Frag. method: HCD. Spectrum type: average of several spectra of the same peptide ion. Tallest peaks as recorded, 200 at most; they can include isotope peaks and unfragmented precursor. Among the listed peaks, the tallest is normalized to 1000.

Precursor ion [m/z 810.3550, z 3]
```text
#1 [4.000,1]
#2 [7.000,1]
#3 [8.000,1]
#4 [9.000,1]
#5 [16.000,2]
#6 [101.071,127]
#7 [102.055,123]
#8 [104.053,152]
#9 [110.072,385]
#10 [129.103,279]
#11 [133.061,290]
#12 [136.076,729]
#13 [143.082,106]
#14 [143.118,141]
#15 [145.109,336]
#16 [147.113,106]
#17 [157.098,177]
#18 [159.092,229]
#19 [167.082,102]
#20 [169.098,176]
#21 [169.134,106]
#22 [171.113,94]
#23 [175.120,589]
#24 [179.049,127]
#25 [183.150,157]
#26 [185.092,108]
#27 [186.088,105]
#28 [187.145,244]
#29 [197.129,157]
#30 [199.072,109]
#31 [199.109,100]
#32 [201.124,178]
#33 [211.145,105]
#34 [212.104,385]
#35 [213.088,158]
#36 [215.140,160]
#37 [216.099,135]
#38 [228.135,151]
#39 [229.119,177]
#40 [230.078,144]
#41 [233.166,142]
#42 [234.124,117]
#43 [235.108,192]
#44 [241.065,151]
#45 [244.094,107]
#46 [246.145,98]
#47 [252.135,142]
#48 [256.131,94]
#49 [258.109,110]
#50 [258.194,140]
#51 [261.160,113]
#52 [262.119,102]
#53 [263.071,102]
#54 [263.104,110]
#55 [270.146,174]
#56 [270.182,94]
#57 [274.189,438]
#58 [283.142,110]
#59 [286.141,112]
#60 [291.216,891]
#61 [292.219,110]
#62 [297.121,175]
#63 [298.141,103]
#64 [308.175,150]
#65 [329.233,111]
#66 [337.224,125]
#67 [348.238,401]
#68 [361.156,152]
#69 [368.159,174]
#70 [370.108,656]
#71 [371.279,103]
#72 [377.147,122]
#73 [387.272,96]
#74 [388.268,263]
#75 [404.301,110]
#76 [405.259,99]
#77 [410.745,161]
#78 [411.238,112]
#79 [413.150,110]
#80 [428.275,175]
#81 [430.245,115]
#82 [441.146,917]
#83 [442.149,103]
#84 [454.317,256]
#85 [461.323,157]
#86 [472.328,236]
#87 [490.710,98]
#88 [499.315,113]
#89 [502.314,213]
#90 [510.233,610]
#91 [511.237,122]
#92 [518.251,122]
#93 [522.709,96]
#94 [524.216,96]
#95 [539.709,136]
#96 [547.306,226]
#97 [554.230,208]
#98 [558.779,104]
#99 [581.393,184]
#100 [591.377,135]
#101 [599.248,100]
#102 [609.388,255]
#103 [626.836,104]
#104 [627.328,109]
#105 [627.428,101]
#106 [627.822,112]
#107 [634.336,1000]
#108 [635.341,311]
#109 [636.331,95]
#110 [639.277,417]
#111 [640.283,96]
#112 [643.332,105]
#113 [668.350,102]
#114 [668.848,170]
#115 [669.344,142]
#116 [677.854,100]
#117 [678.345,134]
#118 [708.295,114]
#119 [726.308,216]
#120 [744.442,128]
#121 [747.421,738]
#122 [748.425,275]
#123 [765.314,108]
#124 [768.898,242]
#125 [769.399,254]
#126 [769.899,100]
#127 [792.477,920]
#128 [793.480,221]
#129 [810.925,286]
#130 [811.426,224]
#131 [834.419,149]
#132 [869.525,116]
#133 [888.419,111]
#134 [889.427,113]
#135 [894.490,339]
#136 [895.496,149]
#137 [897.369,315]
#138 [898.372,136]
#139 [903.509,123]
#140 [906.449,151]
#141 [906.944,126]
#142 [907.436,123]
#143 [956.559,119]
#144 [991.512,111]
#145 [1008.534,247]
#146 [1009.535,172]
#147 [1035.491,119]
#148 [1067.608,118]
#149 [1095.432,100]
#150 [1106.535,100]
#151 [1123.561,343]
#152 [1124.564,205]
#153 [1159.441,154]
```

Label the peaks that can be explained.
- y1+, 175.120
- y2+, 274.189
- y3+, 387.272
- y4+, 547.306
- y5+, 634.336
- y6+, 747.421
- y7+, 894.490
- y8+, 1008.534
- y9+, 1123.561
- b1+, 308.175
- b3+, 510.233
- b4+, 639.277
- b5+, 726.308
- b7+, 897.369
- b9+, 1159.441
- y8-NH3+, 991.512
- y9-NH3+, 1106.535
- b5-H2O+, 708.295
- b6-H2O+, 765.314
- b9-CH4SO+, 1095.432
- internal ISC(cam), 361.156
- internal FDN, 377.147
- internal FDNF, 524.216
- imm. E, 102.055
- imm. M, 104.053
- imm. Y, 136.076
- tag ion, 145.109
- b3+ isotope, 511.237
- y5+ isotope, 635.341
- b4+ isotope, 640.283
- y6+ isotope, 748.425
- y7+ isotope, 895.496
- b7+ isotope, 898.372
- y8+ isotope, 1009.535
- y9+ isotope, 1124.564

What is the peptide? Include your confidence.
(itraq4)-YSDESGNM(ox)DFDNFISC(cam)LVR
Confidence: very high, 99%

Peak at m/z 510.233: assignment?
What appears at m/z 510.233 is b3+, namely the first 3 residues (YSD), charge 1+.